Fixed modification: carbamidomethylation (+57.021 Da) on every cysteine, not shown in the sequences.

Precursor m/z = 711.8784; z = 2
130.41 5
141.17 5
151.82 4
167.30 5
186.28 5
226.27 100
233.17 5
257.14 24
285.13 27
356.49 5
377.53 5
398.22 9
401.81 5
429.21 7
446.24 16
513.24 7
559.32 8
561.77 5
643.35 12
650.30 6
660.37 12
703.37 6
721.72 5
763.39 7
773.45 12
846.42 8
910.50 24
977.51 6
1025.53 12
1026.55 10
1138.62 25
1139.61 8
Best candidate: HFIDHLTIPSSR
Match confidence: 0.99
Mods: none
Elemental formula: C64H99N19O18
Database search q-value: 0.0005
From protein: isoleucine--tRNA ligase (CHLRE_16g651750v5, A8J9F3)
Residues: 524-535
Order not fixed by the main ion series: P9-R12
Interpreted peaks:
ion	m/z
y4	446.24
y5	559.32
y6	660.37
y7	773.45
y8	910.50
y9	1025.53
y10	1138.62
y11++	643.35
b2	285.13
b3	398.22
b4	513.24
b5	650.30
b6	763.39
b8	977.51
y4-NH3	429.21
b7-H2O	846.42
a2	257.14
prec-NH3++	703.37

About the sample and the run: The study covers Synechocystis sp. PCC 6803 and Chlamydomonas reinhardtii. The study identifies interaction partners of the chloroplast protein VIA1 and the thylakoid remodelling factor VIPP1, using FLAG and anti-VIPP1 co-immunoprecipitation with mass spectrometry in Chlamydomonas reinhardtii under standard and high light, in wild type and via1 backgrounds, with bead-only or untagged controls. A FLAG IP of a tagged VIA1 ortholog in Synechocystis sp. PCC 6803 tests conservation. Conditions of this sample: extract: co-immunoprecipitation eluate, in-gel trypsin digest. Digest: trypsin. Tandem mass spectra were obtained by HCD.